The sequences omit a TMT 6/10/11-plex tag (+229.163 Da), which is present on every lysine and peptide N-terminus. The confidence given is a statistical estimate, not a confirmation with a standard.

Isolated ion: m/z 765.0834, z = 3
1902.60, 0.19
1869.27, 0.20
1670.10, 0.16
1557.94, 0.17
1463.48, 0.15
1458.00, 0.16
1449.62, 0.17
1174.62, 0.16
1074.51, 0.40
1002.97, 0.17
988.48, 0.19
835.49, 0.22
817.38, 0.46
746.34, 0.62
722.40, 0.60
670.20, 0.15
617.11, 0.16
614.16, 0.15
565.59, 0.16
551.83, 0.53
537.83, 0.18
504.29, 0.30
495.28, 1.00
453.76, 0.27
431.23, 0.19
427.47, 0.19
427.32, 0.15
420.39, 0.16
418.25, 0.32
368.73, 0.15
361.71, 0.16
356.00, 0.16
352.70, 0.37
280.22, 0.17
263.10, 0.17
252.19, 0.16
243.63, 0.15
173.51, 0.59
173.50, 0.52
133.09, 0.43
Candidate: GPPPSGIATLVSGIAGEEQQR
Confidence: fairly high
PTMs: only the fixed ones; Calculated monoisotopic mass: 2292.2277 Da; Share of listed intensity explained: 23%; Bond coverage: 6 of 20; Source protein: Dynactin subunit 1 (DCTN1, Q14203); Residues: 1050-1070; Species: Homo sapiens; Neutral mass: 2292.228 Da; Residues whose order the peaks leave open: G1-G6, A8-V11, S12-I14, G16-E18, Q19-R21
Explained peaks:
y3 431.23
b6 722.40
y6 746.34
y7 817.38
b7 835.49
y10 1074.51

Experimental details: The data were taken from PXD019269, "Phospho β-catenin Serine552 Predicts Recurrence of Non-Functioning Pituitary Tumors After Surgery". The sample under study is from Homo sapiens. Phosphoproteomic comparison of non-functioning pituitary neuroendocrine tumours grouped as non-invasive/non-recurrent, invasive and recurrent, aiming to find phosphorylation markers of recurrence after surgery. Tumour lysates were pooled per subgroup, TMT 4-plex labelled, combined, fractionated into 12 fractions and each fraction run in duplicate. Sample conditions: material: pituitary tumour tissue; clinical group: non-functioning pituitary tumour; extract: TiO2 phosphopeptide enrichment; tmt channels: non-invasive/non-recurrent (126), invasive (127, 129), recurrent (130); fraction: bRPLC fraction 10. The digest was prepared with trypsin. Instrument = LTQ Orbitrap; fragmentation = HCD.